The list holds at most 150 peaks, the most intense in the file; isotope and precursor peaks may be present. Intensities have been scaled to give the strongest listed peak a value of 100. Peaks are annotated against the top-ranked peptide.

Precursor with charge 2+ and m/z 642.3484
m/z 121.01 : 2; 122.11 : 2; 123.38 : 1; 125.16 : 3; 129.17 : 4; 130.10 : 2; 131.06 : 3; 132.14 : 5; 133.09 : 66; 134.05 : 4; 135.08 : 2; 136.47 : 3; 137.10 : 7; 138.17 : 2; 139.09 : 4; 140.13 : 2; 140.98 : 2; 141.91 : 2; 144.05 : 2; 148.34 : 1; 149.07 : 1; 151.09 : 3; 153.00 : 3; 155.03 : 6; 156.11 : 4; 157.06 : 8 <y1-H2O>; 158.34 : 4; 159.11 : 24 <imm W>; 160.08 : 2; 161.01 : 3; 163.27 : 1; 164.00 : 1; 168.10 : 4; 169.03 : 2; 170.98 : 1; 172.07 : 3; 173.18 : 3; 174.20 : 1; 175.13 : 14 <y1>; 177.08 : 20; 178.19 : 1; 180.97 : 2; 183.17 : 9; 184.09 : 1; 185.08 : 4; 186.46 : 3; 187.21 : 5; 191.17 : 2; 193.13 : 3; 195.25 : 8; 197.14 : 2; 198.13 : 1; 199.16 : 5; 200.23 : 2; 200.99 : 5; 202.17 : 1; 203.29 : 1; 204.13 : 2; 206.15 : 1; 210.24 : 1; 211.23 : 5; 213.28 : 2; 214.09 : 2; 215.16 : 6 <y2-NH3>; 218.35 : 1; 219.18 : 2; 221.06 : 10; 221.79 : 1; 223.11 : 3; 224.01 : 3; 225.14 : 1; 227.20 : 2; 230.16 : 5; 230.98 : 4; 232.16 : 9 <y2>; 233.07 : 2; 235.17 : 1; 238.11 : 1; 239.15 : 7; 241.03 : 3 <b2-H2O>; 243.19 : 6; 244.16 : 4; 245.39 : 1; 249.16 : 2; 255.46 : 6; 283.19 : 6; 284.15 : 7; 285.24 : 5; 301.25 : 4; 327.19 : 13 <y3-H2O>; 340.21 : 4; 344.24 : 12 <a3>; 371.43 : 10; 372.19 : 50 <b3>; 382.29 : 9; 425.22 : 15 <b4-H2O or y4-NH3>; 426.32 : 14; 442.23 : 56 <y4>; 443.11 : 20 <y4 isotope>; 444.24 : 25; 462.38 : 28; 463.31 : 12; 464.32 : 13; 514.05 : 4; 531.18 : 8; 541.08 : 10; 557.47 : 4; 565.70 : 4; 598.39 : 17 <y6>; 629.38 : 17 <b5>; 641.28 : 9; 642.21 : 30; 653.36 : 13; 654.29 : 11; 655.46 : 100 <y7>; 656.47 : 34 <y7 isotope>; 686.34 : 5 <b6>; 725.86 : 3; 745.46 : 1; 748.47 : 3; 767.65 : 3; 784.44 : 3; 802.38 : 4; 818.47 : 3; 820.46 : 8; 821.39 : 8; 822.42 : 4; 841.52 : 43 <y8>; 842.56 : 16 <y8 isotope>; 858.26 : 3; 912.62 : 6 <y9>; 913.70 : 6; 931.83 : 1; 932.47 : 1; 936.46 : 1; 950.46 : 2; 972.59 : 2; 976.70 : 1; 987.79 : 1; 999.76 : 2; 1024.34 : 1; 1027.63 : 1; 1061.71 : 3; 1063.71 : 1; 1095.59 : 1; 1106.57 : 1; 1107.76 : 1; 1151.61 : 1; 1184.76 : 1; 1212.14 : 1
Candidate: [-17.0265]-QFLAWGGVPLGR (0.99)
Modified residues: cyclisation to pyroglutamate on the N-terminus
Molecular formula: C62H90N16O14
Calculated monoisotopic mass: 1282.6822 Da
Precursor mass error: +0.0 ppm
Intensity explained: 43%
Protein: Centrosomal protein of 192 kDa (CEP192, Q8TEP8)
Location: 1770-1781
Species: Homo sapiens
Measured neutral mass: 1282.682 Da
Stretches of unproven order: Q1-L3, G7-V8, P9-L10

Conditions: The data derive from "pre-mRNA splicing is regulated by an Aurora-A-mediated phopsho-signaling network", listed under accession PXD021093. The sample was taken from Homo sapiens. Proteolysis: trypsin. Data acquired on Orbitrap Fusion. Fragments were measured at unit resolution, so match them within 0.5 m/z.